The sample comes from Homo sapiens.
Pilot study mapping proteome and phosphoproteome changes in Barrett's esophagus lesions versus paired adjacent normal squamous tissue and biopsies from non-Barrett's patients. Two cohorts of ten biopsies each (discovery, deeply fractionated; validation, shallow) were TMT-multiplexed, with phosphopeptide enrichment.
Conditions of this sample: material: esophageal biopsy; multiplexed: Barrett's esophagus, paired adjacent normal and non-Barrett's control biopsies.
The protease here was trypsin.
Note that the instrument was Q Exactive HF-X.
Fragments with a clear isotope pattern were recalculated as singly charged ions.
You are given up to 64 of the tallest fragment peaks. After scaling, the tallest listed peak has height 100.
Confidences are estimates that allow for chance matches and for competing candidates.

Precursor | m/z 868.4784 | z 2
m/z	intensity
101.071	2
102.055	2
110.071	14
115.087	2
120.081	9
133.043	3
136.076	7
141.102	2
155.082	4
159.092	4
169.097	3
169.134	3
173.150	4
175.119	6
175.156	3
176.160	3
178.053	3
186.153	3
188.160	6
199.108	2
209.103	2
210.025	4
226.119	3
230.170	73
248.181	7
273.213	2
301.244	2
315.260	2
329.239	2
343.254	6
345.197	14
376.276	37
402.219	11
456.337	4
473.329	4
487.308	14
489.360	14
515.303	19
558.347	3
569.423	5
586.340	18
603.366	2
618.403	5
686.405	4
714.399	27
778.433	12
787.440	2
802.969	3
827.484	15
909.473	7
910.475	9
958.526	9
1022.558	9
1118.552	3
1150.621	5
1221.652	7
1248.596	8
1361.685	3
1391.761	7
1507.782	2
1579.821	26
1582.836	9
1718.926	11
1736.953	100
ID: (+229.16)-DGLAQLMC(+57.02)ELK(+229.16) (99%)
Formula: C69[13C]8H132N16[15N]2O22S2; Calculated monoisotopic mass: 1734.9414 Da; Matched intensity: 52%; Bonds covered: 10 of 10; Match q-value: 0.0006; Taxon: Homo sapiens; Precursor neutral mass: 1734.942 Da
Fragment ions: cleaved tag at 230.170; y1 at 376.276; b5 at 714.399; b3 at 515.303; b4 at 586.340; b6 at 827.484; b1 at 345.197; y2 at 489.360; a3 at 487.308; y4 at 778.433; b2 at 402.219; y6 at 1022.558; b7 at 958.526; y8 at 1221.652; y10 at 1391.761; y5 at 909.473; y3 at 618.403; y7 at 1150.621; a5 at 686.405; b8 at 1118.552; a4 at 558.347; Imm-C(cam) at 133.043; Imm-Q at 101.071; Imm-E at 102.055